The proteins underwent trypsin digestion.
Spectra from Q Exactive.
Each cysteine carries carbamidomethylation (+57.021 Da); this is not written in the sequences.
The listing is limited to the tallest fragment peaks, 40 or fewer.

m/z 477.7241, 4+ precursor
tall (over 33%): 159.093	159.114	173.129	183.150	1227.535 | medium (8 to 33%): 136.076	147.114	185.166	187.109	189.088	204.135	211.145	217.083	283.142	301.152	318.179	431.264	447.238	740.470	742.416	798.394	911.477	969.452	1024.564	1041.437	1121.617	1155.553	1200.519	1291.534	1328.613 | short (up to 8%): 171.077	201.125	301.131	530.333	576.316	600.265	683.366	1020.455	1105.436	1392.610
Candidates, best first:
1. SVSELPIM[Oxidation]HQDWLNGK and a potassium ion in place of a proton (+37.956 Da), position not fixed by the fragments, less likely, 25%
2. SVSELPIMHQDW[Oxidation]LNGK and a potassium ion in place of a proton (+37.956 Da), position not fixed by the fragments, less likely, 5%
3. SVSELPIMH[Oxidation]QDWLNGK + a potassium ion in place of a proton (+37.956 Da) (site open), less likely, 5%
Too few site-determining ions to place the modification firmly.
Fragment matches, assuming the first:
y1	147.114
y2	204.135
y3	318.179
y4	431.264
y11	1392.610
b2	187.109
y3-NH3	301.152
y11-CH4SO	1328.613
a2	159.114
imm(W)	159.093